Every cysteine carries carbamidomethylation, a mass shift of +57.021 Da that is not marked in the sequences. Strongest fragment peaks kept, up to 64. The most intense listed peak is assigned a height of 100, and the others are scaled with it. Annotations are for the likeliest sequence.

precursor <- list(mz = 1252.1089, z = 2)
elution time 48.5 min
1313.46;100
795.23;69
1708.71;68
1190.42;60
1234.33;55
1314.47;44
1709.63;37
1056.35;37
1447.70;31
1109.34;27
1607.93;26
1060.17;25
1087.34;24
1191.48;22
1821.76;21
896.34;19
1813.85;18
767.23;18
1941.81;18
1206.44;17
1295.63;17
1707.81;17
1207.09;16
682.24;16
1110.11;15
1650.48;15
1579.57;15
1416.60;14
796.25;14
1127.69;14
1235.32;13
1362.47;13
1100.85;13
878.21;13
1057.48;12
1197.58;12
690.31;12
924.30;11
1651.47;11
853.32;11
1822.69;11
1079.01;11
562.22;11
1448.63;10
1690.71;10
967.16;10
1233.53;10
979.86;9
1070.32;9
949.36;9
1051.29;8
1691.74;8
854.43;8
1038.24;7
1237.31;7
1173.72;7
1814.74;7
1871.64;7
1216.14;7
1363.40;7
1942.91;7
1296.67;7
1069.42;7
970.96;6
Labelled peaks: 562.22: y6, 682.24: b6, 690.31: y8, 767.23: a7, 795.23: b7, 796.25: b7 13C, 853.32: y9, 854.43: y9 13C, 896.34: b8, 924.30: y10, 970.96: y18-H2O++, 979.86: y18++, 1038.24: b9-H2O, 1056.35: b9, 1057.48: b9 13C, 1060.17: y19++, 1069.42: y11-H2O, 1079.01: b20++, 1087.34: y11, 1109.34: y20++, 1190.42: b10, 1191.48: b10 13C, 1295.63: y13-H2O, 1296.67: y13-H2O 13C, 1313.46: y13, 1314.47: y13 13C, 1416.60: b12, 1447.70: y14, 1448.63: y14 13C, 1579.57: b13, 1690.71: y16-H2O, 1708.71: y16, 1709.63: y16 13C, 1813.85: b15, 1814.74: b15 13C, 1821.76: y17, 1822.69: y17 13C, 1941.81: b17, 1942.91: b17 13C
Best hit: VGEVCHITCK(+6.02)PEYAYGAAGSPPK(+6.02)
Certainty: 0.99
Runners-up: none
Modifications: a heavy SILAC label on K10 and a heavy SILAC label on K23
Elemental formula: C97[13C]12H167N29O34S2
Precursor error: -1.7 ppm
Explained intensity: 72%
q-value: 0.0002
Protein: Peptidyl-prolyl cis-trans isomerase FKBP4 (Fkbp4, P30416)
Protein positions: 99-121
Neutral mass: 2502.203 Da

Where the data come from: The sample is from Mus musculus. Sample conditions: strain: TtT/GF; material: cultured cells; silac mix: vehicle (light) and TGFβ (heavy); fraction: fraction 16. Proteolysis was carried out with trypsin. Mass spectrometer: LTQ Orbitrap. Fragment m/z values are accurate only to about 0.5.